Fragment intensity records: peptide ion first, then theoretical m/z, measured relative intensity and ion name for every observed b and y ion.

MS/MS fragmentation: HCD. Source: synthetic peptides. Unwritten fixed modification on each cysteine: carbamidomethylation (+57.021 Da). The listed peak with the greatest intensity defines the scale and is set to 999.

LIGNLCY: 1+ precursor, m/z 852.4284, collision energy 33
182.081   75 = y1, 227.175   437 = b2, 284.197   125 = b3, 342.112   999 = y2, 398.240   861 = b4, 455.196   162 = y3
511.324   337 = b5, 671.354   75 = b6

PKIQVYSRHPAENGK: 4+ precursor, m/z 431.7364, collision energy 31
147.113   889 = y1, 204.134   200 = y2, 226.155   400 = b2, 283.687   20 = b5^2, 308.158   999 = y6^2, 318.177   190 = y3
339.239   130 = b3, 370.545   30 = b9^3, 376.688   40 = y7^2, 386.860   50 = y10^3, 426.575   90 = b11^3, 447.220   220 = y4
462.569   60 = y12^3, 469.589   90 = b12^3, 486.785   170 = b8^2, 498.254   450 = y9^2, 500.264   180 = y13^3, 507.604   70 = b13^3
518.257   440 = y5, 526.611   70 = b14^3, 542.962   440 = y14^3, 555.314   450 = b9^2, 579.786   609 = y10^2, 615.310   320 = y6
629.320   480 = y11^2, 693.350   340 = y12^2, 703.881   50 = b12^2, 749.892   100 = y13^2, 972.562   50 = b8

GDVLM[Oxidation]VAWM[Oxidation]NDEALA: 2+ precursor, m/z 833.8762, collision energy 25
203.139   759 = y2, 272.124   340 = b3, 274.176   110 = y3, 385.208   240 = b4, 403.219   30 = y4, 532.244   599 = b5
631.312   999 = b6, 702.349   799 = b7, 779.324   170 = y7, 888.428   360 = b8, 965.403   230 = y8, 1035.464   200 = b9
1036.440   210 = y9, 1149.507   60 = b10, 1264.534   70 = b11, 1282.544   70 = y11, 1393.576   150 = b12, 1464.613   649 = b13

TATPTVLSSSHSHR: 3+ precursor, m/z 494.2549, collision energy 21
173.092   260 = b2, 175.119   10 = y1, 274.140   150 = b3, 455.728   40 = y8^2, 505.262   20 = y9^2, 555.786   40 = y10^2
604.313   999 = y11^2, 654.836   709 = y12^2, 690.355   70 = y13^2, 797.365   10 = y7

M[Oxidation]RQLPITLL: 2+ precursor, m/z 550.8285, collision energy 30
132.102   100 = y1, 245.186   420 = y2, 321.673   370 = b5^2, 346.234   60 = y3, 378.215   110 = b6^2, 428.739   739 = b7^2
432.202   40 = b3, 485.281   110 = b8^2, 545.286   639 = b4, 556.370   120 = y5, 755.423   559 = b6, 856.471   999 = b7
969.555   160 = b8

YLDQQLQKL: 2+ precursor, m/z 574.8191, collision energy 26
132.102   30 = y1, 260.197   370 = y2, 277.155   320 = b2, 388.255   110 = y3, 392.182   120 = b3, 436.745   10 = y7^2
493.287   40 = y8^2, 501.340   110 = y4, 509.272   30 = b8^2, 520.240   50 = b4, 629.398   80 = y5, 648.299   110 = b5
757.457   130 = y6, 761.383   110 = b6, 872.484   999 = y7, 889.441   140 = b7, 985.568   180 = y8, 1017.536   20 = b8

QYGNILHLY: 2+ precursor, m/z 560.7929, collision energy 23
182.081   210 = y1, 292.129   250 = b2, 295.165   250 = y2, 349.151   40 = b3, 386.721   30 = y6^2, 413.714   100 = b7^2
415.232   60 = y7^2, 432.224   779 = y3, 463.194   30 = b4, 470.256   200 = b8^2, 496.764   50 = y8^2, 545.308   999 = y4
576.278   40 = b5, 658.392   480 = y5, 689.362   20 = b6, 772.435   100 = y6, 826.421   70 = b7, 829.457   739 = y7
939.505   20 = b8, 992.520   110 = y8

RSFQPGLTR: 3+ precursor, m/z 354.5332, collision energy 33
175.119   549 = y1, 244.140   330 = b2, 260.137   40 = b4^2, 272.166   130 = y5^2, 276.167   310 = y2, 389.251   220 = y3
391.209   879 = b3, 446.272   969 = y4, 519.267   300 = b4, 543.325   999 = y5, 673.342   30 = b6

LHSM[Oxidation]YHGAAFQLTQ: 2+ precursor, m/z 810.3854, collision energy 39
147.076   649 = y1, 248.124   539 = y2, 251.150   999 = b2, 338.182   150 = b3, 361.208   20 = y3, 421.684   330 = b7^2
457.203   519 = b8^2, 485.218   70 = b4, 492.721   529 = b9^2, 566.256   90 = b10^2, 630.285   60 = b11^2, 648.281   80 = b5
785.340   70 = b6, 842.361   50 = b7, 913.398   90 = b8, 984.436   110 = b9, 1131.504   80 = b10, 1259.563   20 = b11

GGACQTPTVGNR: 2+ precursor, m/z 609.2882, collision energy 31
175.119   50 = y1, 186.087   60 = b3, 346.118   80 = b4, 346.183   200 = y3, 445.252   70 = y4, 474.177   40 = b5
516.748   30 = y9^2, 546.299   50 = y5, 552.267   30 = y10^2, 575.224   70 = b6, 643.352   999 = y6, 744.400   430 = y7
872.458   250 = y8, 1032.489   60 = y9

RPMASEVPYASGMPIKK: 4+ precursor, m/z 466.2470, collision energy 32
147.113   110 = y1, 193.104   10 = b3^2, 243.176   100 = y4^2, 254.161   80 = b2, 275.208   130 = y2, 336.660   20 = b6^2
364.535   80 = y10^3, 380.723   20 = y7^2, 385.202   70 = b3, 388.292   30 = y3, 416.241   40 = y8^2, 456.239   130 = b4
485.345   320 = y4, 497.773   50 = y9^2, 543.271   110 = b5, 546.299   380 = y10^2, 595.834   20 = y11^2, 616.385   20 = y5
672.313   999 = b6, 760.439   160 = y7, 771.382   140 = b7, 831.476   270 = y8, 994.539   120 = y9, 1091.592   20 = y10